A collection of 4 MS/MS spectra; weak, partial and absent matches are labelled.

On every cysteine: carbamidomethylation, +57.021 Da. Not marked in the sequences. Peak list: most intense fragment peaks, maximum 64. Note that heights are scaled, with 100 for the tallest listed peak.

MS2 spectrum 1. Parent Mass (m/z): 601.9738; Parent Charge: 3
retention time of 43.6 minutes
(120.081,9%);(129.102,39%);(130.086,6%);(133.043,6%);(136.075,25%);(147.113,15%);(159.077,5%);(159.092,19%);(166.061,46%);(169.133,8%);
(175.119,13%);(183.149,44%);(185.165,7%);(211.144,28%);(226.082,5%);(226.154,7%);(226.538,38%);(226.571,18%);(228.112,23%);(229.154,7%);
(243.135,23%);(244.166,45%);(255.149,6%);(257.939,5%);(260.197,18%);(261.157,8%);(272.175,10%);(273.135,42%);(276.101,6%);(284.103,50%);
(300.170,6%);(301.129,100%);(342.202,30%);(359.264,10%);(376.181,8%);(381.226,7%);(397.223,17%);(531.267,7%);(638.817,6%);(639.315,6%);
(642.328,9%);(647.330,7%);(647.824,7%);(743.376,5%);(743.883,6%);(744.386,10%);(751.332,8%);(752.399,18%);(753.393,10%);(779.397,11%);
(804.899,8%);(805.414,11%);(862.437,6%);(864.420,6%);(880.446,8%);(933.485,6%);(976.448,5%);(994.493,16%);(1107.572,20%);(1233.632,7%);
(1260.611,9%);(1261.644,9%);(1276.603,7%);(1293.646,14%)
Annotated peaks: 147.113 (y(1) +K); 244.166 (y(2) +P); 381.226 (y(3) +H); 779.397 (y(6) +HFN); 880.446 (y(7) +T); 994.493 (y(8) +N); 1107.572 (y(9) +L); 1293.646 (y(10) +W); 647.330 (y(10)^2); 752.399 (y(12)^2 +PI); 301.129 (b(2) +YH); 129.102 (y(1)-H2O); 130.086 (y(1)-NH3); 226.154 (y(2)-H2O); 862.437 (y(7)-H2O); 638.817 (y(10)-NH3^2); 743.883 (y(12)-NH3^2); 273.135 (a(2)); 397.223 (int PIW); 120.081 (Imm-F); 136.075 (Imm-Y); 159.092 (Imm-W); 639.315 (y(10)-NH3^2 isotope); 744.386 (y(12)-NH3^2 isotope)
Candidates, best first:
1. YHPIWLNTHFNHPK (50%)
2. YHPIWINTHFNHPK (50%)
The sequence fits with Ile and with Leu.

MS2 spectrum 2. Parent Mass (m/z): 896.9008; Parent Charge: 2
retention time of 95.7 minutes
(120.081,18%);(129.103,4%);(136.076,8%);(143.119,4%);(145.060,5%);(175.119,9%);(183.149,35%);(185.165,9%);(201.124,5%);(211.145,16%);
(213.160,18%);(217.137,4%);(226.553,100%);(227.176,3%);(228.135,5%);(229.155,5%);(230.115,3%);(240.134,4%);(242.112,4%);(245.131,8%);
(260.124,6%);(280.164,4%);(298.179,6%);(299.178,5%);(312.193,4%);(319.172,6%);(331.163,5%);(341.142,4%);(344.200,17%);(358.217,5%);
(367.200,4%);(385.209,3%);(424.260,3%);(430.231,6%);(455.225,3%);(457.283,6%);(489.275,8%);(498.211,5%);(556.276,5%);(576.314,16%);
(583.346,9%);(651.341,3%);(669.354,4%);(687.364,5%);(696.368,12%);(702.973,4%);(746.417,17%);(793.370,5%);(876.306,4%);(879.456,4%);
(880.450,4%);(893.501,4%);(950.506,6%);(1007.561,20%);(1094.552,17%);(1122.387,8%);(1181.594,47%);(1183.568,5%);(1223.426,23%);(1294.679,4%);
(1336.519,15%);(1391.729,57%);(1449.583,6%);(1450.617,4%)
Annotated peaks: 175.119 (y(1) +R); 498.211 (y(3) +YC); 876.306 (y(6) +CSM); 1122.387 (y(8) +DM); 1223.426 (y(9) +T); 1336.519 (y(10) +I); 1449.583 (y(11) +L); 213.160 (b(2) +VL); 344.200 (b(3) +M); 457.283 (b(4) +L); 185.165 (a(2)); 136.076 (Imm-Y)
Candidates, best first:
1. VLMLITDMCSMYCR (99%)
Elemental formula: C74H125N19O22S5

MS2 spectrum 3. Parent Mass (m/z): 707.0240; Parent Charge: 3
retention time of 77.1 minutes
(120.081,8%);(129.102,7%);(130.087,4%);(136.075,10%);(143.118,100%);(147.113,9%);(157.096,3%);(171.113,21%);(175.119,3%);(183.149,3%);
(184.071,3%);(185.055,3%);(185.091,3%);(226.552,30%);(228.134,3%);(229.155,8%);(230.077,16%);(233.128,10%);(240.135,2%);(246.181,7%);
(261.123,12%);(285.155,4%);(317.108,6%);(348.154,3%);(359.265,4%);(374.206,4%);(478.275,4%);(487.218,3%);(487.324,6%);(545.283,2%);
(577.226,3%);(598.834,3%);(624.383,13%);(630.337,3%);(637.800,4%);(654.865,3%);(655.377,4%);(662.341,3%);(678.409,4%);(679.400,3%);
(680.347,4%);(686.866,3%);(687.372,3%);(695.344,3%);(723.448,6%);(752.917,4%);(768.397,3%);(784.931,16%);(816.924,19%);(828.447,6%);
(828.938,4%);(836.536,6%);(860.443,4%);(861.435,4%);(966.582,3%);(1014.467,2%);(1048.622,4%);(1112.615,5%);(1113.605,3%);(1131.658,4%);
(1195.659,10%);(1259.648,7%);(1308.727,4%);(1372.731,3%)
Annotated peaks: 147.113 (y(1) +K); 246.181 (y(2) +V); 359.265 (y(3) +L); 487.324 (y(4) +Q); 624.383 (y(5) +H); 723.448 (y(6) +V); 836.536 (y(7) +L); 1112.615 (y(9) +M[Oxidation]E); 1259.648 (y(10) +M[Oxidation]); 1372.731 (y(11) +I); 686.866 (y(11)^2); 768.397 (y(12)^2 +Y); 816.924 (y(13)^2 +P); 860.443 (y(14)^2 +S); 171.113 (b(2) +GI); 285.155 (b(3) +N); 487.218 (b(5) +DS); 129.102 (y(1)-H2O); 130.087 (y(1)-NH3); 229.155 (y(2)-NH3); 1308.727 (y(11)-CH4SO); 784.931 (y(13)-CH4SO^2); 828.447 (y(14)-CH4SO^2); 143.118 (a(2)); 157.096 (int SP-CO); 185.091 (int SP); 228.134 (int IN); 230.077 (int ND); 233.128 (int PY-CO); 261.123 (int PY); 317.108 (int NDS); 348.154 (int SPY); 374.206 (int PYI); 478.275 (int LVHQ); 136.075 (Imm-Y); 687.372 (y(11)^2 isotope)
Candidates, best first:
1. GINDSPYIM[Oxidation]M[Oxidation]ELVHQLVK (99%)
Elemental formula: C93H151N23O29S2

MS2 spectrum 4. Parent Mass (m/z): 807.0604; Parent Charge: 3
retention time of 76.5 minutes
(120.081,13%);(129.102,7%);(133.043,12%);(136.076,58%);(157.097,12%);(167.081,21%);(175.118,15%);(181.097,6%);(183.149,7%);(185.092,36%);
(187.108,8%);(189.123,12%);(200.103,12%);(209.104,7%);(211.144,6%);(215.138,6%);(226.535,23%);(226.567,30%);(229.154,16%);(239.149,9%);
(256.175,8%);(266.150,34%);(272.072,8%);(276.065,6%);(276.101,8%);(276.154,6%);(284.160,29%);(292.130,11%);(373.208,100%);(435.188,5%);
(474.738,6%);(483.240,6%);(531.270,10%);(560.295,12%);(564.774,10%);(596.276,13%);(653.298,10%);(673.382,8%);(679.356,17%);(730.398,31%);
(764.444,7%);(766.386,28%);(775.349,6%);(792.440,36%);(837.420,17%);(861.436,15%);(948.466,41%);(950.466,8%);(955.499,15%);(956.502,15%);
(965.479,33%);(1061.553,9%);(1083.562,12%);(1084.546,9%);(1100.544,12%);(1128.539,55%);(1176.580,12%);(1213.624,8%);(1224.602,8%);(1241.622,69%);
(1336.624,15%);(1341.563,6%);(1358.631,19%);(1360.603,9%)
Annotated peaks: 175.118 (y(1) +R); 560.295 (y(4) +THF); 673.382 (y(5) +L); 730.398 (y(6) +G); 861.436 (y(7) +M); 948.466 (y(8) +S); 474.738 (y(8)^2); 1061.553 (y(9) +L); 1176.580 (y(10) +D); 1336.624 (y(11) +C); 256.175 (b(2) +VR); 679.356 (b(5) +PYY); 792.440 (b(6) +I); 955.499 (b(7) +Y); 1083.562 (b(8) +Q); 1358.631 (b(10) +CD); 239.149 (b(2)-NH3); 120.081 (b(2)-NH3^2); 764.444 (a(6)); 276.101 (int SMG); 133.043 (Imm-C(cam)); 136.076 (Imm-Y); 956.502 (b(7) isotope)
Candidates, best first:
1. VRPYYIYQCDLSMGLTHFR (99%)
Elemental formula: C110H163N29O29S2

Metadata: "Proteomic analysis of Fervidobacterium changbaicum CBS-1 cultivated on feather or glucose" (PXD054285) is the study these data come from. Origin (species): Fervidobacterium changbaicum. Sample conditions: strain: CBS-1; genome: CP026721. Enzyme used for proteolysis: trypsin. The spectra were recorded on Orbitrap Exploris 480.